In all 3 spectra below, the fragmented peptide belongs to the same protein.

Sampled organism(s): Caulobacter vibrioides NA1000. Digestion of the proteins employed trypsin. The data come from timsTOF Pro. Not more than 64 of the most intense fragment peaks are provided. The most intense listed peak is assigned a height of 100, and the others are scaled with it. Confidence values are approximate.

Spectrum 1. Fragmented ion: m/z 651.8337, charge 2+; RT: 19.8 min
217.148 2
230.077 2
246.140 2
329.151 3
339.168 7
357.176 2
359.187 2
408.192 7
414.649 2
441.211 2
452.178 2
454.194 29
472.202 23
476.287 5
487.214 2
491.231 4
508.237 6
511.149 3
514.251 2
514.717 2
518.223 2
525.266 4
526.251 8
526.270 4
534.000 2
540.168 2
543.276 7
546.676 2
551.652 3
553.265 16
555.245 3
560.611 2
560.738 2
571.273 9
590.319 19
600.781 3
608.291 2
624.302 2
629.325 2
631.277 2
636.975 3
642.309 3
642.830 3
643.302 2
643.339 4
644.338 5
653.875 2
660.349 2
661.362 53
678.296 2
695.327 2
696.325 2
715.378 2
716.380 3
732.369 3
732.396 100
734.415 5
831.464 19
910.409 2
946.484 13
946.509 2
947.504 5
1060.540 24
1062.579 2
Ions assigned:
ion	m/z
y4	476.287
y5 +N	590.319
y6 +A	661.362
y7 +A	732.396
y8 +V	831.464
y9 +D	946.484
y10 +N	1060.540
b3 +ELN	357.176
b4 +D	472.202
b5 +V	571.273
b6 +A	642.309
y6-NH3	644.338
y7-NH3	715.378
b3-H2O	339.168
b4-H2O	454.194
b5-H2O	553.265
b6-H2O	624.302
b7-H2O	695.327
b7-NH3	696.325
b9-H2O	910.409
a5	543.276
p-H2O²⁺	642.830
internal-ND	230.077
Top hit: ELNDVAANTTVR [99%]

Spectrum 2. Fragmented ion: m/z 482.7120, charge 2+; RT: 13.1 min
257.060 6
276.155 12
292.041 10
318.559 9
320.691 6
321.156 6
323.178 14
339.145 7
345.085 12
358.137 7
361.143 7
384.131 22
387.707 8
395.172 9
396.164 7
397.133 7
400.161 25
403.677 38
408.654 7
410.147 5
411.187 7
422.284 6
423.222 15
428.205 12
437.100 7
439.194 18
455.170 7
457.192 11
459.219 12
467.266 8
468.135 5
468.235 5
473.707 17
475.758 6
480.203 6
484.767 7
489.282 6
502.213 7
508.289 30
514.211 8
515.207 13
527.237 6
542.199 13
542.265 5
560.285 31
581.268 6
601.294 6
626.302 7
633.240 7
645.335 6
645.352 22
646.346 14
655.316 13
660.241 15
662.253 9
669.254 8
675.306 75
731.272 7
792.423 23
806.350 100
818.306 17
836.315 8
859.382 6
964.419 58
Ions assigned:
ion	m/z
y2 +EK	276.155
y3 +F	423.222
y4 +H	560.285
y5 +D	675.306
y6 +M	806.350
y6²⁺	403.677
y7²⁺ +A	439.194
b5	542.199
b7 +FE	818.306
y4-H2O	542.265
y7-H2O	859.382
p-H2O²⁺	473.707
p	964.419
internal-MDH	384.131
internal-DHF	400.161
internal-AMDH	455.170
Top hit: SAMDHFEK [99%]

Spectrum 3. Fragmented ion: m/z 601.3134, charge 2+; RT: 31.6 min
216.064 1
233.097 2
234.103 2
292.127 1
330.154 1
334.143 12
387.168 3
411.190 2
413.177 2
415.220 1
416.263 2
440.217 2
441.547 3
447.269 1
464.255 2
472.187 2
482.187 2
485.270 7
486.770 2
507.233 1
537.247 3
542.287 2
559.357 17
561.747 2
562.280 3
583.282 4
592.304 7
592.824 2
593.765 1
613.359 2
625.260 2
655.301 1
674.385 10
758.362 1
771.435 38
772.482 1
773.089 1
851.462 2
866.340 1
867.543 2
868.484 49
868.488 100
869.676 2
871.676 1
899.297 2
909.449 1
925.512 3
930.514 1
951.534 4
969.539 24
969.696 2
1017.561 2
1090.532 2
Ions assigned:
ion	m/z
y5	559.357
y6 +D	674.385
y7 +P	771.435
y8 +P	868.488
y9 +T	969.539
y9²⁺	485.270
b2 +TM	233.097
b3 +T	334.143
y8-NH3	851.462
y9-H2O	951.534
b6-H2O	625.260
p-H2O²⁺	592.304
internal-TPPD	411.190
Top hit: TMTPPDIGLTR [99%]

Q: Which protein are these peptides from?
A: TonB-dependent receptor (CCNA_02895, A0A0H3CBQ7).

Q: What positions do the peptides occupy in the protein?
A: SAMDHFEK (494-501), TMTPPDIGLTR (793-803), ELNDVAANTTVR (863-874).

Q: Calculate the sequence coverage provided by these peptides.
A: 31 of its 1073 residues (3%).